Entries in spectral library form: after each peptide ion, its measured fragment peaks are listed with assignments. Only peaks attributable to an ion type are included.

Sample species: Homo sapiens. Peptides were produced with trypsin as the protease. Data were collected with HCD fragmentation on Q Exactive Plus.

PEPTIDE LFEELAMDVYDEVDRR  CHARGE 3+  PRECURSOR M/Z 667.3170
102.055	3	imm E
112.087	4	imm R-17
120.081	100	imm F
136.076	5	imm Y
166.114	3	y2^2+
175.119	24	y1
185.128	3	LA internal
215.139	4	EL-28 internal
217.082	6	DE-28 internal
231.098	3	EE-28 internal
233.165	73	a2
241.082	4	EE-18 internal
243.134	5	EL internal
245.077	11	DE internal
247.074	3	MD internal
249.124	10	FE-28 internal
259.092	12	EE internal
261.160	24	b2
277.118	15	FE internal
313.209	10	y2-18
318.112	8	AMD internal
331.220	36	y2
337.683	6	y5^2+
346.142	3	MDV internal
354.167	6	EEL-18 internal
372.177	8	EEL internal
390.202	6	b3
406.160	7	FEE internal
417.179	3	AMDV internal
431.197	4	LAMD internal
476.727	3	y7^2+
519.245	5	b4
526.262	29	y8^2+
583.775	6	y9^2+
649.295	13	y10^2+
656.344	5	y5-18
657.332	5	y5-17
674.361	11	y5
684.814	24	y11^2+
741.355	20	y12^2+
772.359	7	y6-17
796.872	6	y13-18^2+
805.877	19	y13^2+
861.390	14	y14-18^2+
870.398	38	y14^2+
935.413	10	y7-17
943.935	15	y15^2+
1034.489	4	y8-17
1149.508	6	y9-17
Est. probability: 0.99

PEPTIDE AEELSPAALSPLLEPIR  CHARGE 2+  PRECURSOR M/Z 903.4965
102.055	11	imm E
141.102	7	PA-28 internal
169.097	8	PA internal
173.092	14	a2
175.119	14	y1
183.149	17	PL-28 internal
201.087	38	b2
201.123	15	LS internal
211.145	12	PL internal
215.139	16	EL-28 internal
240.134	15	PAA internal
243.135	9	EL internal
259.091	13	EE internal
327.167	7	SPAA internal
330.130	31	b3
385.255	18	y3
440.251	6	PAALS internal
514.298	8	y4
837.523	35	y7
924.552	34	y8
1037.632	23	y9
1108.674	15	y10
1276.764	100	y12
1363.795	24	y13
Est. probability: 0.90